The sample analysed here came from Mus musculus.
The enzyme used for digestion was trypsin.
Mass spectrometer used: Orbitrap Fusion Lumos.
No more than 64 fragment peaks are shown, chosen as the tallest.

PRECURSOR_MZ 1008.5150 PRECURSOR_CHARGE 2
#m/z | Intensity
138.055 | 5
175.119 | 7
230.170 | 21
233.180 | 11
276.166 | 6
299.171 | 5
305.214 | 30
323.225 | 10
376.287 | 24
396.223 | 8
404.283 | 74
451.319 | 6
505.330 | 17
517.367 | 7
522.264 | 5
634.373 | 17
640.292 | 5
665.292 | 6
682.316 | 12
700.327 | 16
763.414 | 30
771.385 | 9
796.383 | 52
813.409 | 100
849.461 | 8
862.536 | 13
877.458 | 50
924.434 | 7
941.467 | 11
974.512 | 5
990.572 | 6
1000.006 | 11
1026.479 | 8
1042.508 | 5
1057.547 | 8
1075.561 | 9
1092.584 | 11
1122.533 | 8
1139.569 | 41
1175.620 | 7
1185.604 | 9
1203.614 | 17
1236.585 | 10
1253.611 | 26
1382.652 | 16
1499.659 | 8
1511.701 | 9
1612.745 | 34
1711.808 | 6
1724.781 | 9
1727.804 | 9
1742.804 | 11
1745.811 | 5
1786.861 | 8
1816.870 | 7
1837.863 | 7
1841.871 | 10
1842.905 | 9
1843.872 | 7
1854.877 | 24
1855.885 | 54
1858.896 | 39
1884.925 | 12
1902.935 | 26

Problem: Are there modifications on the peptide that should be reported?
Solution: Yes. The peptide carries the following: a TMTpro tag on the N-terminus.

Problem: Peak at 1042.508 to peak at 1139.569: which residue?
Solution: The gap is 97.061, which matches proline (P), residue mass 97.053.

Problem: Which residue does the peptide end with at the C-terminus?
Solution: L/I, leucine or isoleucine.

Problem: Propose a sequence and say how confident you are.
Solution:
* [TMTpro]-VTEENPTQPPSREDL, probability 0.99

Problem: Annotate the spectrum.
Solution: {"813.409": "y7", "404.283": "b1", "796.383": "y7-NH3", "877.458": "b5", "1139.569": "y10", "1612.745": "y14", "763.414": "b4", "305.214": "tag ion", "1253.611": "y11", "376.287": "a1", "505.330": "b2", "1203.614": "b8", "634.373": "b3", "1382.652": "y12", "1884.925": "b14", "682.316": "internal-PPSRED", "1000.006": "precursor-NH3^2", "941.467": "y8", "1236.585": "y11-NH3", "1075.561": "b7", "1185.604": "b8-H2O", "1511.701": "y13", "1057.547": "b7-H2O", "849.461": "a5", "1122.533": "y10-NH3", "1175.620": "a8", "924.434": "y8-NH3", "1042.508": "y9", "974.512": "b6"}

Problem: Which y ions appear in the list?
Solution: y7, y8, y9, y10, y11, y12, y13 and y14.

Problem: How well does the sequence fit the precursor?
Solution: Calc. m/z 1008.5139, error +1.1 ppm.